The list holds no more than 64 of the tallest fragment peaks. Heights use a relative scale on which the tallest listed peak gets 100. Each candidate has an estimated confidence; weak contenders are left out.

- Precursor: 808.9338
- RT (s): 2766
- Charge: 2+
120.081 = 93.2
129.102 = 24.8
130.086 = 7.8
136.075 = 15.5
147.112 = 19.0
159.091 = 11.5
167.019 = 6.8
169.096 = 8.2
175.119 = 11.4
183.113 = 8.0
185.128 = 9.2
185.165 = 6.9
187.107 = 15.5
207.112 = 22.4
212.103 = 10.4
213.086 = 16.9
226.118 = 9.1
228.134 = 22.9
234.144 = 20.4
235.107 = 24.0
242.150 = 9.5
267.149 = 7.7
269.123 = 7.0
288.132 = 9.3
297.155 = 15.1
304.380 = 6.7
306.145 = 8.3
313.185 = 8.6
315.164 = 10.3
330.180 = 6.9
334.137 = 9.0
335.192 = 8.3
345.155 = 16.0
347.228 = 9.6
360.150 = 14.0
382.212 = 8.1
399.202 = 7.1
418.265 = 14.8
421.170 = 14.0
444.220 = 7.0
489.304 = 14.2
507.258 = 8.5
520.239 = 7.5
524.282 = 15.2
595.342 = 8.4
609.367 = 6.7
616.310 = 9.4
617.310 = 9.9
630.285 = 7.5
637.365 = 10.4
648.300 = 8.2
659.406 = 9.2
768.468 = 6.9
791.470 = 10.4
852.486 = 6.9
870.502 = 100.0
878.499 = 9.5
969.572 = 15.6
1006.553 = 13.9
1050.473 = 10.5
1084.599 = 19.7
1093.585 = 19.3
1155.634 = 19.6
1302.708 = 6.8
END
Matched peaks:
147.112: y1+
234.144: y2+
347.228: y3+
418.265: y4+
489.304: y5+
659.406: y7+
870.502: y9+
969.572: y10+
1084.599: y11+
1155.634: y12+
1302.708: y13+
228.134: b3+
315.164: b4+
648.300: b7+
129.102: y1-H2O+
130.086: y1-NH3+
852.486: y9-H2O+
297.155: b4-H2O+
444.220: b5-H2O+
630.285: b7-H2O+
169.096: int. VS-H2O
185.128: int. LA
187.107: int. VS
207.112: int. SF-CO
212.103: int. PN
235.107: int. SF
242.150: int. GLA
269.123: int. PNG
288.132: int. SFA-H2O
306.145: int. SFA
313.185: int. GLAA
334.137: int. FAD
421.170: int. SFAD
524.282: int. PNGLAA
120.081: F immonium
Peptide: AGVSFADVPNGLAALSK
Reliability: 99%
PTMs: none
Theoretical neutral mass: 1615.8570 Da
Mass error: -2.4 ppm
Cleavages seen: 12 of 16
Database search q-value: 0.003
Neutral mass: 1615.853 Da

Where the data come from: Organism of origin: Prorocentrum donghaiense. Sample conditions: material: cells (field phytoplankton); setting: coastal sea, dinoflagellate bloom area; extract: tryptic peptides, high-pH reversed-phase fraction. Enzyme used for proteolysis: trypsin. Fragmentation by HCD; spectra measured on Q Exactive HF.